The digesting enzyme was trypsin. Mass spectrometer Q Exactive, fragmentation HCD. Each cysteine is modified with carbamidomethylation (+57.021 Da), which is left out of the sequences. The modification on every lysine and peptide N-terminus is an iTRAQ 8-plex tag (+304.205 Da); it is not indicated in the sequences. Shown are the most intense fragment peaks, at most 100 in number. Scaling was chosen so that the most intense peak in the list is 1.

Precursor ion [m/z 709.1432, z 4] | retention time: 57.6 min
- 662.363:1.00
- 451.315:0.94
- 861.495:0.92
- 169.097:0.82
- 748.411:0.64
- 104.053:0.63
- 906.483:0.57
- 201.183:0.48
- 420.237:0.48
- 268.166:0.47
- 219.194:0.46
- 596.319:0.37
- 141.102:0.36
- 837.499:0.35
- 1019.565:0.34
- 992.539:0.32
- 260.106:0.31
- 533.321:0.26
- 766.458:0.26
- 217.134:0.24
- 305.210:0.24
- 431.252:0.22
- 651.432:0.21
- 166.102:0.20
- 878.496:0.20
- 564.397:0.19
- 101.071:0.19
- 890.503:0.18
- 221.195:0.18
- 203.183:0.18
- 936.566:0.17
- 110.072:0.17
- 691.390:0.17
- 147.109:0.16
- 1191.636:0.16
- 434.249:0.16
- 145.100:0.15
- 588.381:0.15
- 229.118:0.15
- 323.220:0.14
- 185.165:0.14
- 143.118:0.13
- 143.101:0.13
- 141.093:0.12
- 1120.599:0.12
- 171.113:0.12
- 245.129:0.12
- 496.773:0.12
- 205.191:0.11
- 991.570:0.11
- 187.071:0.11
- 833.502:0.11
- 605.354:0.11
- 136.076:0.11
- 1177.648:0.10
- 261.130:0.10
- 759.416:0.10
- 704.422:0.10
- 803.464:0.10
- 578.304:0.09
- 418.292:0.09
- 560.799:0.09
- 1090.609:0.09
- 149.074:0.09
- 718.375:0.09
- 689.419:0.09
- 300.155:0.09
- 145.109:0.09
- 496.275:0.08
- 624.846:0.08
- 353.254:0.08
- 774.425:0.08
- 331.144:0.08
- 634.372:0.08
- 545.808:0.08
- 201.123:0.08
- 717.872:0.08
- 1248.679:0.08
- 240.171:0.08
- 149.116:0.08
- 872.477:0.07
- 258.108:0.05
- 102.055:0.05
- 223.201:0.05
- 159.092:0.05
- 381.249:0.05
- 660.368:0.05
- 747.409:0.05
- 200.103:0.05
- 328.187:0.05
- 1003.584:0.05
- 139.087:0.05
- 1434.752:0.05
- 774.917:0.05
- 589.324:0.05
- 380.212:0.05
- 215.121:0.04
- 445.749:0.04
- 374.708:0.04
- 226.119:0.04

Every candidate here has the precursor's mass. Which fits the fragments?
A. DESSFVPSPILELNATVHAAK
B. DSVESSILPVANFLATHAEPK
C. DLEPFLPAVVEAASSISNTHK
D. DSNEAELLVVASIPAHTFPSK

C; DLEPFLPAVVEAASSISNTHK.

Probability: 0.99
Fragment annotation: {"102.055": "E immonium", "110.072": "H immonium", "268.166": "internal-PAV", "300.155": "internal-VEA", "305.210": "whole tag", "328.187": "internal-VVE", "381.249": "internal-LPAV", "420.237": "b1", "445.749": "y5++", "451.315": "y1", "496.275": "internal-PAVVE", "533.321": "b2", "545.808": "y7++", "588.381": "y2", "589.324": "y8++", "624.846": "y9++", "634.372": "a3", "660.368": "y10++", "662.363": "b3", "689.419": "y3", "759.416": "b4", "774.425": "y12++", "803.464": "y4", "872.477": "y5-H2O", "890.503": "y5", "906.483": "b5", "991.570": "a6", "1003.584": "y6", "1019.565": "b6", "1090.609": "y7", "1177.648": "y8", "1248.679": "y9"}